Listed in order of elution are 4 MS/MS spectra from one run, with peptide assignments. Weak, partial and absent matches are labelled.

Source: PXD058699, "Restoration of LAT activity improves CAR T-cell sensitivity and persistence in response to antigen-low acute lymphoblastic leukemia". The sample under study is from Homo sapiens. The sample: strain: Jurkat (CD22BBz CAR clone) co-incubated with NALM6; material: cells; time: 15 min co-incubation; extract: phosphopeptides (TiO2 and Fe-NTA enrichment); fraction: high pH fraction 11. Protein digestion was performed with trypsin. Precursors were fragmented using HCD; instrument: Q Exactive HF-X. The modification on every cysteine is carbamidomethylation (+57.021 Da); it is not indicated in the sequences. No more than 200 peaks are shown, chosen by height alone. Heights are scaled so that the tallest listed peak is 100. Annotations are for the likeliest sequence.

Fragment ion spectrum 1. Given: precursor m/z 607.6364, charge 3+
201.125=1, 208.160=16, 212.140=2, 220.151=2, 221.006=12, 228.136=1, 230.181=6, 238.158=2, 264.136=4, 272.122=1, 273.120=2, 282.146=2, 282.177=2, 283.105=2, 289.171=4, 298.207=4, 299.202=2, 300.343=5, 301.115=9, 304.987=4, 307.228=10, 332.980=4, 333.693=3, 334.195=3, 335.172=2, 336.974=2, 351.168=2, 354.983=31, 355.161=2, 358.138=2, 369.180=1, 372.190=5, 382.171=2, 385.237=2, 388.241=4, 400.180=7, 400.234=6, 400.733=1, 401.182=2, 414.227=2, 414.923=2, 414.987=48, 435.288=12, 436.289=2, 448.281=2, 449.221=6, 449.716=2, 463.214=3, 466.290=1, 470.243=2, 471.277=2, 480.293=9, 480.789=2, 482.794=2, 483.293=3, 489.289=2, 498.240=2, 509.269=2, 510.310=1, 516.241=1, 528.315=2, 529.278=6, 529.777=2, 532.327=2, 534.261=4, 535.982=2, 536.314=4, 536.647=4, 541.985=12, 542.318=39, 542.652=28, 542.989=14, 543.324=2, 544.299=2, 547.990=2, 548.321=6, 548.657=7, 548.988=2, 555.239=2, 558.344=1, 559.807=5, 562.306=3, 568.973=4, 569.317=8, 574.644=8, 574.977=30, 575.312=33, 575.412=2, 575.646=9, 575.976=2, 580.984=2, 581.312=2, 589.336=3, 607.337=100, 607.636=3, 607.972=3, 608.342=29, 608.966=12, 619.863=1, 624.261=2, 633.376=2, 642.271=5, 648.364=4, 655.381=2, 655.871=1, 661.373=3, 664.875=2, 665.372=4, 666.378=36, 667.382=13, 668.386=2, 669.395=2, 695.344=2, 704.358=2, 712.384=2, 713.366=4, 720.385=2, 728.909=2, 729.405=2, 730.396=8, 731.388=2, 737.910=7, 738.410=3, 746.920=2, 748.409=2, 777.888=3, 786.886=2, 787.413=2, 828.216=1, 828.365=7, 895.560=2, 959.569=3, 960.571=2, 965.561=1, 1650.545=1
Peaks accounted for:
- y2 +FK(+4), 298.207
- y3 +S, 385.237
- y5 +PS, 569.317
- y6 +P, 666.378
- y6++, 333.693
- y8 +PK(+4), 895.560
- y8++, 448.281
- b2 +R(+6)G, 220.151
- y6-H2O, 648.364
- y9-H3PO4++, 482.794
- y10-H3PO4++, 532.327
- b3-H3PO4, 289.171
- b4-H3PO4, 388.241
- b5-H2O, 555.239
- b6-H3PO4, 562.306
- b6-H2O, 642.271
- b7-H3PO4, 661.373
- b8-H3PO4, 828.365
- b9-H3PO4++, 463.214
- b10-H3PO4++, 529.278
- b14-H3PO4++, 713.366
- b15-H3PO4++, 786.886
- parent-H3PO4+++, 574.977
- parent+++, 607.636
- PPS-H2O internal, 264.136
- PPS internal, 282.146
- PPSS internal, 369.180
- b10-H3PO4++ isotope, 529.777
- parent-H3PO4+++ isotope, 575.312
- parent-H3PO4+++ 2nd isotope, 575.646
- parent-H3PO4+++ 3rd isotope, 575.976
- parent+++ isotope, 607.972
- y6 isotope, 667.382
- y6 2nd isotope, 668.386
First choice: R(+6)GS(ph)VSSVS(ph)PK(+4)PPSSFK(+4) [0.90]; R(+6)GSVS(ph)SVS(ph)PK(+4)PPSSFK(+4) [0.05]
The fragments leave the site open.
Backbone bonds with an ion: 6 of 15; Protein: Denticleless protein homolog (DTL, Q9NZJ0); Position in protein: 483-498; Neutral mass: 1819.887 Da; Order not shown by the fragments: R1-G2, S3-S8, P9-K10, P12-S13, F15-K16

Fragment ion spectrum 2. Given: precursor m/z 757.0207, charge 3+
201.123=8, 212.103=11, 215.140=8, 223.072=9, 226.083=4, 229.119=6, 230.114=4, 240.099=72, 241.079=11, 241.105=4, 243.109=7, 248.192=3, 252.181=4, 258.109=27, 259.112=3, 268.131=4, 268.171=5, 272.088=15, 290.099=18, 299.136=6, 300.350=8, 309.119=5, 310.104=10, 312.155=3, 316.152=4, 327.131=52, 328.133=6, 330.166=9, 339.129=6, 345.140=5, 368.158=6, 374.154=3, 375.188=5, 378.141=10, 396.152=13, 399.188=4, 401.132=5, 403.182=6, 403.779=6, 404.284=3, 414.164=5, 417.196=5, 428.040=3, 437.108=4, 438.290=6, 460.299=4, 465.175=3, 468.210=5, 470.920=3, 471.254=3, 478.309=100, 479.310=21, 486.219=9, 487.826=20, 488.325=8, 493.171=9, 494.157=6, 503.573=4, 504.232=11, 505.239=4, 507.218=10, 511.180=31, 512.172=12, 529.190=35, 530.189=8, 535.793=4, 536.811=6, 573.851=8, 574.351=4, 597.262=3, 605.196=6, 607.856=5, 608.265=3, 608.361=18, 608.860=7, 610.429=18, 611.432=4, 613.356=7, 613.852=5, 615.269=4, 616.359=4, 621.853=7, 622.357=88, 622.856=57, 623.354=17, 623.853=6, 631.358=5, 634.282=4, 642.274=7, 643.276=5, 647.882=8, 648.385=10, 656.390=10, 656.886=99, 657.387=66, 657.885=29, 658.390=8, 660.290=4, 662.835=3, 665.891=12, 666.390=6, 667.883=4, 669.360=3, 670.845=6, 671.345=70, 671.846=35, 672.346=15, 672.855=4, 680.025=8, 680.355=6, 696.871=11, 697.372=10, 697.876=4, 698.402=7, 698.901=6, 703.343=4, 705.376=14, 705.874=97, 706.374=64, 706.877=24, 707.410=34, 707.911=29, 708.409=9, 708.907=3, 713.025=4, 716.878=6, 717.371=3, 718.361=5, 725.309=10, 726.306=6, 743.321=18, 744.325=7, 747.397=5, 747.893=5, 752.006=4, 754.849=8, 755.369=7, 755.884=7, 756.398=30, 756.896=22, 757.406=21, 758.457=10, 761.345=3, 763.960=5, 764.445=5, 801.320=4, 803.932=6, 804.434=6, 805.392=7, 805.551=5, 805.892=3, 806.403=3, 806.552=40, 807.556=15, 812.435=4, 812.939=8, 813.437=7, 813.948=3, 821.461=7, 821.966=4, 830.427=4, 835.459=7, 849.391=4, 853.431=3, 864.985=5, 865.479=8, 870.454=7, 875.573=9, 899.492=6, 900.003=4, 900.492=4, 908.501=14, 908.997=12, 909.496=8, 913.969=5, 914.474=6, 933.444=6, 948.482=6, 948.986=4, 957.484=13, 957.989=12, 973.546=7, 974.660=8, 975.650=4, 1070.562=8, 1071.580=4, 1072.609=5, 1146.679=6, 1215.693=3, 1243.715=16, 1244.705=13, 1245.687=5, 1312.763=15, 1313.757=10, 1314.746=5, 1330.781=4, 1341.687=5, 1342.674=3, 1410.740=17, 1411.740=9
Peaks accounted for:
- y2 +SR(+6), 268.171
- y4 +PL, 478.309
- y5 +K(+4), 610.429
- y7 +PV, 806.552
- y7++, 403.779
- y8 +S(ph), 973.546
- y9 +V, 1072.609
- y9++, 536.811
- y13++, 754.849
- y14++ +T, 805.392
- b2 +EQ, 258.109
- b3 +S, 345.140
- b6 +SDL, 660.290
- b7 +T, 761.345
- y4-H2O, 460.299
- y8-H3PO4, 875.573
- y8-H3PO4++, 438.290
- y9-H3PO4++, 487.826
- y11-H3PO4, 1146.679
- y11-H3PO4++, 573.851
- y13-H3PO4, 1410.740
- y13-H3PO4++, 705.874
- y15-H3PO4++, 812.939
- y15-NH3++, 853.431
- y16-H3PO4++, 870.454
- y17-H3PO4++, 913.969
- y18-H3PO4++, 957.484
- b2-H2O, 240.099
- b2-NH3, 241.079
- b3-H2O, 327.131
- b4-H2O, 414.164
- b5-H2O, 529.190
- b6-H2O, 642.274
- b7-H2O, 743.321
- a2, 230.114
- LS internal, 201.123
- LT internal, 215.140
- DL internal, 229.119
- SSD-H2O internal, 272.088
- SSD internal, 290.099
- DLT-H2O internal, 312.155
- SDL internal, 316.152
- DLT internal, 330.166
- SSDL internal, 403.182
- SDLT internal, 417.196
- PS(ph)GD internal, 437.108
- b2 isotope, 259.112
- b3-H2O isotope, 328.133
- y7++ isotope, 404.284
- y4 isotope, 479.310
- y9-H3PO4++ isotope, 488.325
- b5-H2O isotope, 530.189
- y11-H3PO4++ isotope, 574.351
- y5 isotope, 611.432
- b6-H2O isotope, 643.276
- y13-H3PO4++ isotope, 706.374
- y13-H3PO4++ 2nd isotope, 706.877
- b7-H2O isotope, 744.325
- y14++ isotope, 805.892
- y7 isotope, 807.556
- y15-H3PO4++ isotope, 813.437
- y17-H3PO4++ isotope, 914.474
- y18-H3PO4++ isotope, 957.989
- y13-H3PO4 isotope, 1411.740
First choice: EQSSDLTPS(ph)GDVS(ph)PVK(+4)PLSR(+6) [0.70]; EQSSDLT(ph)PSGDVS(ph)PVK(+4)PLSR(+6) [0.30]
The fragments leave the site open.
Protein: Microprocessor complex subunit DGCR8 (DGCR8, Q8WYQ5); Position in protein: 365-384; Neutral mass: 2268.040 Da

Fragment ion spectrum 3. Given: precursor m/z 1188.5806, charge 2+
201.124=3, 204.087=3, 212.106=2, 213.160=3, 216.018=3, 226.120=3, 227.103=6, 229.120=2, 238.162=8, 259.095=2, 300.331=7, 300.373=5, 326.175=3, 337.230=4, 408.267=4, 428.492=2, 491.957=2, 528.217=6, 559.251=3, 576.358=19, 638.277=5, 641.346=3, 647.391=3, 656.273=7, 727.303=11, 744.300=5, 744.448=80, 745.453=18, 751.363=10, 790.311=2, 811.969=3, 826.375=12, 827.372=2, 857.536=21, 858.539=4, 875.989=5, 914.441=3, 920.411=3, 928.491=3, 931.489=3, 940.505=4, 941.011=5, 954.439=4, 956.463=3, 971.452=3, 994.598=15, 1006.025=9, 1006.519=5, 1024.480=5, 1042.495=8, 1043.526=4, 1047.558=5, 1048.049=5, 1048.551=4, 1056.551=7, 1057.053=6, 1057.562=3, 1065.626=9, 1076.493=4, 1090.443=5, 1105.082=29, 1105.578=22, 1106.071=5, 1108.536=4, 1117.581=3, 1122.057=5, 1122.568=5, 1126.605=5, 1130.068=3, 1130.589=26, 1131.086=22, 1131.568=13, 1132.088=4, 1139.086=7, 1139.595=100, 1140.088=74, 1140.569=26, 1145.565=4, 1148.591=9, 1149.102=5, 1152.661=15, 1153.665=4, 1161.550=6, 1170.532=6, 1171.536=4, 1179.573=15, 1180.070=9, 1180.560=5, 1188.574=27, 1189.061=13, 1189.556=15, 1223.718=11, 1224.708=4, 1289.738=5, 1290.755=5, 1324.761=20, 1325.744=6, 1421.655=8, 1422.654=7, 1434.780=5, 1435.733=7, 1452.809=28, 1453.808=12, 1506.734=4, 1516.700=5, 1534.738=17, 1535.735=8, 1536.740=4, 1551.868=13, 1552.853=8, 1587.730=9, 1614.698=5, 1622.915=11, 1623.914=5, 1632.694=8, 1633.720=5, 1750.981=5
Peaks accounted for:
- y2 +GR(+6), 238.162
- y3 +V, 337.230
- y4 +A, 408.267
- y6 +PA, 576.358
- y7 +A, 647.391
- y8 +P, 744.448
- y9 +L, 857.536
- y10 +H, 994.598
- y11 +A, 1065.626
- y12 +S, 1152.661
- y13 +A, 1223.718
- y14 +T, 1324.761
- y15 +Q, 1452.809
- y16 +V, 1551.868
- y17 +A, 1622.915
- y17++, 811.969
- y18 +Q, 1750.981
- y18++, 875.989
- y19++ +E, 940.505
- y20++ +M, 1006.025
- y21++ +T, 1056.551
- y22++ +P, 1105.082
- b15, 1632.694
- y15-H2O, 1434.780
- y19-H2O++, 931.489
- y21-H2O++, 1047.558
- b5-H3PO4, 528.217
- b6-H3PO4, 656.273
- b7-H3PO4, 727.303
- b8-H3PO4, 826.375
- b9-H3PO4, 954.439
- b14-H3PO4, 1421.655
- b15-H3PO4, 1534.738
- b15-H2O, 1614.698
- parent-H3PO4++, 1139.595
- parent-H2O++, 1179.573
- parent++, 1188.574
- y8 isotope, 745.453
- b8-H3PO4 isotope, 827.372
- y9 isotope, 858.539
- y19++ isotope, 941.011
- y20++ isotope, 1006.519
- y21++ isotope, 1057.053
- y21++ 2nd isotope, 1057.562
- y22++ isotope, 1105.578
- y22++ 2nd isotope, 1106.071
- parent-H3PO4++ isotope, 1140.088
- y12 isotope, 1153.665
- parent-H2O++ isotope, 1180.070
- b14-H3PO4 isotope, 1422.654
- y15 isotope, 1453.808
- b15-H3PO4 isotope, 1535.735
- b15-H3PO4 2nd isotope, 1536.740
- y17 isotope, 1623.914
First choice: S(ph)PTMEQAVQTASAHLPAPAAVGR(+6) [0.99]
Backbone bonds with an ion: 20 of 22; Protein: Protein LSM14 homolog A (LSM14A, Q8ND56); Position in protein: 192-214; Neutral mass: 2375.147 Da; Order not shown by the fragments: P18-A19, G22-R23

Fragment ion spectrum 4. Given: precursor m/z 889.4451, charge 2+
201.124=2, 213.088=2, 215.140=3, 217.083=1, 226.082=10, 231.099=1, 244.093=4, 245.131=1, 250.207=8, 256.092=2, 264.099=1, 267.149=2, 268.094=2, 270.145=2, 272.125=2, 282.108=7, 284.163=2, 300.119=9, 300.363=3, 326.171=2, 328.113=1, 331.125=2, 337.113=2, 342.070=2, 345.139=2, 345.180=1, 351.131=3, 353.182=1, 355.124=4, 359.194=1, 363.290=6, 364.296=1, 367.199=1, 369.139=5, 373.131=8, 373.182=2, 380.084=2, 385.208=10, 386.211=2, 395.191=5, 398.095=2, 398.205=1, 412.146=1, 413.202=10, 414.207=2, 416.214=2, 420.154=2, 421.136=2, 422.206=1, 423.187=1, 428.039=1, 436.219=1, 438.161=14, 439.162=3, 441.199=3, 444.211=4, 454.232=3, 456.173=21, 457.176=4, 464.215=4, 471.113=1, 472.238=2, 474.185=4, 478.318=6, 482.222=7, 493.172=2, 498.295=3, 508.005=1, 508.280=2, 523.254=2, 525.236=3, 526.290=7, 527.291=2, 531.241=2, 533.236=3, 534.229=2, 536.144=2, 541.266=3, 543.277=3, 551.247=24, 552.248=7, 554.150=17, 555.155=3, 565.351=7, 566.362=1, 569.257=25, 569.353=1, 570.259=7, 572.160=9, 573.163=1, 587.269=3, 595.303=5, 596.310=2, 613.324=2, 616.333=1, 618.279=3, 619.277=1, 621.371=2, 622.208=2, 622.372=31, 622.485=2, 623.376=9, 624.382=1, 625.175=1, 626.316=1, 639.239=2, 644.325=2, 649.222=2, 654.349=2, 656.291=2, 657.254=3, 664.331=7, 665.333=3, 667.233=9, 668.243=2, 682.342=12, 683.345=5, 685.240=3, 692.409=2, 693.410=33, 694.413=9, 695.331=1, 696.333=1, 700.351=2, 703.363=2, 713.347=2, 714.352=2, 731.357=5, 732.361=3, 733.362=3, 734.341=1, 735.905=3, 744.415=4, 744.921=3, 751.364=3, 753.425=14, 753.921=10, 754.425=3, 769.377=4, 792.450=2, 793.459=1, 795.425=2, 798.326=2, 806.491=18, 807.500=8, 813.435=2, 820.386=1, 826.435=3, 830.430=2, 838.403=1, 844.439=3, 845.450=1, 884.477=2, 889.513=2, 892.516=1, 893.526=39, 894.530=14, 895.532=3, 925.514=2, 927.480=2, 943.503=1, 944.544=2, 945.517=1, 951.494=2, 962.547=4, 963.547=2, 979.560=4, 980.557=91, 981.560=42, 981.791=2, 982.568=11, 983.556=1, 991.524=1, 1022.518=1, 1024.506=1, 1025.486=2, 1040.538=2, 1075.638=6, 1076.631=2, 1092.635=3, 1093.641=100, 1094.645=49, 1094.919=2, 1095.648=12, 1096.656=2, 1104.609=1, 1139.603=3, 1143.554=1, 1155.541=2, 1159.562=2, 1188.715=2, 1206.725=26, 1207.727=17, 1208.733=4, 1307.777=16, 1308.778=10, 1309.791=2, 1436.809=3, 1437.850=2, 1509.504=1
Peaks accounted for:
- y2 +VK(+4), 250.207
- y3 +I, 363.290
- y4 +D, 478.318
- y5 +S, 565.351
- y6 +G, 622.372
- y7 +A, 693.410
- y8 +L, 806.491
- y9 +S, 893.526
- y10 +S, 980.557
- y11 +L, 1093.641
- y12 +I, 1206.725
- y13 +T, 1307.777
- y14 +E, 1436.809
- b3 +SSS(ph), 342.070
- b4 +E, 471.113
- b5 +T, 572.160
- b6 +I, 685.240
- b7 +L, 798.326
- y10-H2O, 962.547
- y11-H2O, 1075.638
- y12-H2O, 1188.715
- y15-H3PO4++, 753.425
- b3-H3PO4, 244.093
- b5-H3PO4, 474.185
- b5-H2O, 554.150
- b6-H3PO4, 587.269
- b6-H2O, 667.233
- b7-H3PO4, 700.351
- a6, 657.254
- LS internal, 201.124
- ET-H2O internal, 213.088
- TI internal, 215.140
- ET internal, 231.099
- AGSD internal, 331.125
- SSLA internal, 359.194
- S(ph)ET-H2O internal, 380.084
- S(ph)ET internal, 398.095
- y3 isotope, 364.296
- b5-H2O isotope, 555.155
- b5 isotope, 573.163
- y6 isotope, 623.376
- y6 2nd isotope, 624.382
- y7 isotope, 694.413
- y15-H3PO4++ isotope, 753.921
- y15-H3PO4++ 2nd isotope, 754.425
- y8 isotope, 807.500
- y9 isotope, 894.530
- y9 2nd isotope, 895.532
- y10-H2O isotope, 963.547
- y10 isotope, 981.560
- y10 2nd isotope, 982.568
- y11 isotope, 1094.645
- y11 2nd isotope, 1095.648
- y11 3rd isotope, 1096.656
- y12 isotope, 1207.727
- y12 2nd isotope, 1208.733
- y13 isotope, 1308.778
- y13 2nd isotope, 1309.791
First choice: SSS(ph)ETILSSLAGSDIVK(+4) [0.60]; SS(ph)SETILSSLAGSDIVK(+4) [0.20]; S(ph)SSETILSSLAGSDIVK(+4) [0.20]
The fragments leave the site open.
Protein: Cerebellar degeneration-related protein 2 (CDR2, Q01850); Position in protein: 309-325; Neutral mass: 1776.876 Da